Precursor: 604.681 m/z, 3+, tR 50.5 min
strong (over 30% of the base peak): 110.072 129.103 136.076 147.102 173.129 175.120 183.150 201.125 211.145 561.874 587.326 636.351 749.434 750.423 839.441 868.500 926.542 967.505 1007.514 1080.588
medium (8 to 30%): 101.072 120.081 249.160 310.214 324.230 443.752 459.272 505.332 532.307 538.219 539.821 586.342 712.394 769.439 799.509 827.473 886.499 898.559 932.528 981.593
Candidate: RQVQTTLVHILNAYR
Reliability: 90%
Other contenders: none
Modifications: none
Molecular formula: C80H134N26O22
Calculated monoisotopic mass: 1811.0166 Da
Intensity explained: 29%
Bonds covered: 5 of 14
From protein: Isoleucine--tRNA ligase, mitochondrial (ISM1, P48526)
Position in protein: 819-833
Taxon: Saccharomyces cerevisiae
Precursor neutral mass: 1811.021 Da
Residues the ladder does not order: R1-L7, L11-Y14
Assigned peaks:
101.072,Q immonium
110.072,H immonium
136.076,Y immonium
175.120,y(1)+
443.752,y(7)++
532.307,b(9)++
636.351,y(5)+
749.434,y(6)+
827.473,b(7)+
886.499,y(7)+
926.542,b(8)+

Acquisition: Taxon: Saccharomyces cerevisiae. Sample conditions: material: mitochondria; genotype: wild type; method: Orbitrap Exploris 480, DDA positive mode. Peptides were generated by digestion with trypsin. The spectra were recorded with HCD fragmentation.